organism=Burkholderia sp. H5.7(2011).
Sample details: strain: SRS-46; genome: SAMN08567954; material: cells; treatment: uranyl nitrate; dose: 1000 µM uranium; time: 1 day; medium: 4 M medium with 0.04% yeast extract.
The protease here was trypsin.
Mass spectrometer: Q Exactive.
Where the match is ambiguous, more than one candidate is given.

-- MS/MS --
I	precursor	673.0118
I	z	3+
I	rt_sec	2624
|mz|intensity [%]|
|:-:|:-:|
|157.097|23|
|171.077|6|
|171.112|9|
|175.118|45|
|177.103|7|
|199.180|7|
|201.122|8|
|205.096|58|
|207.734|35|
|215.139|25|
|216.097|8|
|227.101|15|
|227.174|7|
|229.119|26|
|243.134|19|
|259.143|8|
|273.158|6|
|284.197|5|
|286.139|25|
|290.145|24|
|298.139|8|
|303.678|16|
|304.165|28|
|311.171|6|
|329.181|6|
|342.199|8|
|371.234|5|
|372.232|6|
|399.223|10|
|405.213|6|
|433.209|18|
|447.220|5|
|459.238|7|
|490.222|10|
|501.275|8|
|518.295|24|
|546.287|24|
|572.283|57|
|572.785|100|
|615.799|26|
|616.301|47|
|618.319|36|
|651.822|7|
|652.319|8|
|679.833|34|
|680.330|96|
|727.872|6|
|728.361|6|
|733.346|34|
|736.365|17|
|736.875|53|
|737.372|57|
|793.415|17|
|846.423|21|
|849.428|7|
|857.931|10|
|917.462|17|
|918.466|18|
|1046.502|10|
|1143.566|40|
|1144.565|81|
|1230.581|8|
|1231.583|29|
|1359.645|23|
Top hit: FGVELIGASPEAIDKAEDR (confidence 99%)
Modifications: none
Chemical formula: C88H141N23O31
Monoisotopic mass: 2016.0164 Da
Precursor mass error: -1.4 ppm
Explained intensity: 46%
Backbone bonds with an ion: 15 of 18
Peak labels: 205.096 -> b2, 572.283 -> y10²⁺, 175.118 -> y1, 1143.566 -> y10, 618.319 -> y5, 733.346 -> y6, 679.833 -> y13²⁺, 304.165 -> b3, 615.799 -> y11²⁺, 286.139 -> int GVE, 290.145 -> y2, 518.295 -> a5, 546.287 -> b5, 846.423 -> y7, 433.209 -> b4, 918.466 -> y8+i, 736.365 -> y14²⁺, 917.462 -> y8, 1046.502 -> y9, 490.222 -> y4, 399.223 -> int GVEL, 342.199 -> int VEL, 298.139 -> int PEA, 216.097 -> int GAS, 1230.581 -> y11, 177.103 -> a2, 459.238 -> y8²⁺, 311.171 -> int KAE-H2O, 405.213 -> a4, 329.181 -> int KAE, 727.872 -> y14-NH3²⁺, 284.197 -> int LIG